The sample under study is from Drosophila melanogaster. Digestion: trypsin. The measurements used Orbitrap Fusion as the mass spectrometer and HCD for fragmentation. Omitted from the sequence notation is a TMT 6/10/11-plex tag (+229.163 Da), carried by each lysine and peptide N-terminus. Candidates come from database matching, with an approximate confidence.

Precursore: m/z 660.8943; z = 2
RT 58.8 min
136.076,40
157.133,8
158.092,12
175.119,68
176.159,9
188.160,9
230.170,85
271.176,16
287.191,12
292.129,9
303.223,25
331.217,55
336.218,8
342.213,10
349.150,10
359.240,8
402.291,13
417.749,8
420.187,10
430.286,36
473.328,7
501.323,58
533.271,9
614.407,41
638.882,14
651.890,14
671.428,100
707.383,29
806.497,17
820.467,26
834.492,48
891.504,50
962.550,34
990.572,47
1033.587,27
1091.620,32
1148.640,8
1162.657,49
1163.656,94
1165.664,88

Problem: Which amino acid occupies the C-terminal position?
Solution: Arginine, symbol R.

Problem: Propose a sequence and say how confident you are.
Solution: TVALGYQAIR
Estimated probability: 99%

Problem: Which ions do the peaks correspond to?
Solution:
- immonium Y, 136.076
- y1-NH3, 158.092
- y1, 175.119
- cleaved tag, 230.170
- y2-NH3, 271.176
- internal-YQ, 292.129
- a1, 303.223
- b1, 331.217
- y3-NH3, 342.213
- internal-GYQ, 349.150
- y3, 359.240
- a2, 402.291
- internal-GYQA, 420.187
- b2, 430.286
- a3, 473.328
- b3, 501.323
- b4, 614.407
- prec-H2O 2+, 651.890
- b5, 671.428
- y6, 707.383
- a6, 806.497
- y7, 820.467
- b6, 834.492
- y8, 891.504
- b7, 962.550
- y9, 990.572
- b8, 1033.587

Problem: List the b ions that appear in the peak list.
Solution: b1, b2, b3, b4, b5, b6, b7 and b8.

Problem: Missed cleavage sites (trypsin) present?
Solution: None were missed.

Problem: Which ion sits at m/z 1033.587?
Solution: At m/z 1033.587 the ion is b8, which denotes the first 8 residues (TVALGYQA), charge 1+.

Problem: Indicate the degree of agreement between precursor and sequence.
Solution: Since the calculated m/z is 660.8955, the error works out to -1.8 ppm.